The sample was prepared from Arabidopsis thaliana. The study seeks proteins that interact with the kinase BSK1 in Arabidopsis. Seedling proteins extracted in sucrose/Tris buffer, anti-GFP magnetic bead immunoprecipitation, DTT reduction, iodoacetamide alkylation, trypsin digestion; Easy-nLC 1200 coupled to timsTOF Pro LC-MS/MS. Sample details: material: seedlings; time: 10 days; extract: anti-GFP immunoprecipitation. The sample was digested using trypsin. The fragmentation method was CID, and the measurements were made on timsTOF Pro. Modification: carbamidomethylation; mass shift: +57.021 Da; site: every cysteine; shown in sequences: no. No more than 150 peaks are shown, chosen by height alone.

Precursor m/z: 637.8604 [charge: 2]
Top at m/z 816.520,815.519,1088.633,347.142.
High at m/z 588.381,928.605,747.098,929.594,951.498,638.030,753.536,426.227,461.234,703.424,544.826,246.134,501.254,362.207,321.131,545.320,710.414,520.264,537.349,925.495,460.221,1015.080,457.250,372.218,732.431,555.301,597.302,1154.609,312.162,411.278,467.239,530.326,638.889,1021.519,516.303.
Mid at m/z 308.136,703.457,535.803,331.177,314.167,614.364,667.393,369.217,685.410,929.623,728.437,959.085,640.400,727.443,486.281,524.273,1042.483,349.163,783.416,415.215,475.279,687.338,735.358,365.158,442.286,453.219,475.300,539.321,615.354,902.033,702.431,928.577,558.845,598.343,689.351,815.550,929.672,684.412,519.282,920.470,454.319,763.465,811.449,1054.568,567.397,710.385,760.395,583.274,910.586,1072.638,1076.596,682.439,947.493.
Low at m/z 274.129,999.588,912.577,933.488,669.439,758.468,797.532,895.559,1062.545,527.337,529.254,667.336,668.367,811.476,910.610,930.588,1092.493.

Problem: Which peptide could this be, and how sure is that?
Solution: SVCILNLLTNK 0.98

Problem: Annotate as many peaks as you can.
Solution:
- 347.142: b3
- 362.207: y3
- 460.221: b4
- 475.279: y4
- 501.254: int. CILN
- 535.803: y9-H2O++
- 555.301: b5-H2O
- 588.381: y5
- 684.412: y6-H2O
- 687.338: b6
- 783.416: b7-NH3
- 910.586: y8-H2O
- 928.577: y8
- 1088.633: y9